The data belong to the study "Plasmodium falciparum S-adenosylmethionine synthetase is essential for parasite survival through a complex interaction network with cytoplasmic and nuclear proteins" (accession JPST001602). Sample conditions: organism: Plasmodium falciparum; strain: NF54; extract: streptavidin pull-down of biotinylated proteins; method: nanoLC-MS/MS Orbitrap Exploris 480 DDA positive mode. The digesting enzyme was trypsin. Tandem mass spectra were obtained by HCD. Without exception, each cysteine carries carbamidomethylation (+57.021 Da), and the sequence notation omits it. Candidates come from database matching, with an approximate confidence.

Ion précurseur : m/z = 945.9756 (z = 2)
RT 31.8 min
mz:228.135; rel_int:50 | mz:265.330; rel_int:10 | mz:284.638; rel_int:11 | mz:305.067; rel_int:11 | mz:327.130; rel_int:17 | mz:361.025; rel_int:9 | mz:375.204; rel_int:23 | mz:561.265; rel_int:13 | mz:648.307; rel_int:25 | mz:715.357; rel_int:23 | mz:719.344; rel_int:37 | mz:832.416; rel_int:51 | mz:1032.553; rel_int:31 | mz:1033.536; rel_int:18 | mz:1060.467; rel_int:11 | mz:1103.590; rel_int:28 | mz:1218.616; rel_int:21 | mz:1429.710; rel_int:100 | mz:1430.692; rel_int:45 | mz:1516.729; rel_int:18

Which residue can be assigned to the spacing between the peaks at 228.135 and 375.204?
A difference of 147.069 is observed; it matches phenylalanine (F), residue mass 147.068.

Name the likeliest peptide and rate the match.
LNFSPNDASILASASNNR
Conf.: 99%

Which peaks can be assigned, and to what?
228.135	b2
327.130	internal-PND
375.204	b3
561.265	y5
648.307	y6
715.357	y14++
719.344	y7
832.416	y8
1032.553	y10
1103.590	y11
1218.616	y12
1429.710	y14
1516.729	y15

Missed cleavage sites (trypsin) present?
The peptide contains none.